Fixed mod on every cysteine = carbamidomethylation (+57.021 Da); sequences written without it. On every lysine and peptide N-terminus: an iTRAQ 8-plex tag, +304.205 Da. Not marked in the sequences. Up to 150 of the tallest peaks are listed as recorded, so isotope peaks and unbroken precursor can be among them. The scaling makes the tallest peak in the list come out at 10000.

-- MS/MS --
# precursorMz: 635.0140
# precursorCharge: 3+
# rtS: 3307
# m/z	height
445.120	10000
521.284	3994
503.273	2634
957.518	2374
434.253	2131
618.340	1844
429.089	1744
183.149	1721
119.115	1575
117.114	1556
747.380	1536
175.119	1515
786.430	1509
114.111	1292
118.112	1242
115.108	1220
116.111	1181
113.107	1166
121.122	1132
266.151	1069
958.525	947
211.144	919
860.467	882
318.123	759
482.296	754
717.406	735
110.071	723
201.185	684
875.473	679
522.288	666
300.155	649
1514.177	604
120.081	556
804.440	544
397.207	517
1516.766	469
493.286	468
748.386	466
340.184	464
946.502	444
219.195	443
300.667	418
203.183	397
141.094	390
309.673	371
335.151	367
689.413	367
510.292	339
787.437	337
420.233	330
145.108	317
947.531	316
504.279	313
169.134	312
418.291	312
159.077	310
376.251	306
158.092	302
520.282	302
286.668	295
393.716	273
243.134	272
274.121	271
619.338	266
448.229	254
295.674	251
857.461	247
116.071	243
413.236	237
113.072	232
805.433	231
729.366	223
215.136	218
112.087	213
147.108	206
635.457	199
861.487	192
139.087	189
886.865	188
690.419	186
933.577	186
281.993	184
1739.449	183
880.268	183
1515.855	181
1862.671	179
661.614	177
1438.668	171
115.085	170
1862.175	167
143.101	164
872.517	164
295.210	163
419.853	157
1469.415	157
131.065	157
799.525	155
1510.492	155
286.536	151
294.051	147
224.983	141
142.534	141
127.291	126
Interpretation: ESPVSAAPLEGLICR, 0.99
Mods: only the fixed ones | Formula: C75[13C]7H139N22[15N]O26S | Monoisotopic mass: 1902.0188 Da | Precursor mass error: +0.7 ppm | Protein match: Nuclear receptor co-repressor 1 (Ncor1, A0ABK0M011) | Position in protein: 1353-1367 | Order not shown by the fragments: G11-L12
Annotated peaks: 112.087 immonium R-17; 113.107 reporter ion; 114.111 reporter ion; 115.108 reporter ion; 116.111 reporter ion; 117.114 reporter ion; 118.112 reporter ion; 119.115 reporter ion; 121.122 reporter ion; 158.092 y1-17; 159.077 int SA; 175.119 y1; 183.149 int PL-28; 211.144 int PL; 215.136 int LE-28; 243.134 int LE; 274.121 int IC; 300.155 int LEG; 309.673 y5(2+); 318.123 y2-17; 335.151 y2; 340.184 int PLE; 397.207 int PLEG; 413.236 int LEGL; 434.253 b1; 448.229 y3; 493.286 a2; 503.273 b2-18; 504.279 b2-18 iso1; 510.292 int PLEGL; 521.284 b2; 522.288 b2 iso1; 618.340 b3; 619.338 b3 iso1; 689.413 a4; 690.419 a4 iso1; 717.406 b4; 729.366 y6-18; 747.380 y6; 748.386 y6 iso1; 786.430 b5-18; 787.437 b5-18 iso1; 804.440 b5; 805.433 b5 iso1; 857.461 b6-18; 860.467 y7; 875.473 b6; 946.502 b7; 957.518 y8; 958.525 y8 iso1

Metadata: The specimen is from Rattus rattus. Recorded for this sample: material: INS-1E insulinoma cells; strain: INS-1E. Proteolysis: trypsin. Precursors were fragmented using HCD; instrument: LTQ Orbitrap Velos.